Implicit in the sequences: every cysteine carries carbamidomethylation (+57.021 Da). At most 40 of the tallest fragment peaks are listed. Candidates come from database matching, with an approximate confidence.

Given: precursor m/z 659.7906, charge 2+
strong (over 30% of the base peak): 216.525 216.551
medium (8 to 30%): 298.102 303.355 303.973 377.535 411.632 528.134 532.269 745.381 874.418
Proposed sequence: EGEEENVEQQK
P(correct): 90%
Mods: none
Theoretical neutral mass: 1317.5685 Da
Share of listed intensity explained: 28%
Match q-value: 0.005
From protein: Polynucleotide kinase 3'-phosphatase (PNKP, A0AAA9TS03)
Species: Bos taurus
Order not fixed by the main ion series: E1-E4, N6-V7, E8-K11
What each peak is:
532.269 y4
874.418 y7
745.381 y6
298.102 b3-H2O

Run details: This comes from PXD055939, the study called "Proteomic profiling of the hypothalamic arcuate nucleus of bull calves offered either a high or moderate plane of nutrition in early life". The biological material was derived from Bos taurus. Recorded for this sample: material: hypothalamic arcuate nucleus. Protease used: trypsin. The measurements used Q Exactive HF as the mass spectrometer and HCD for fragmentation.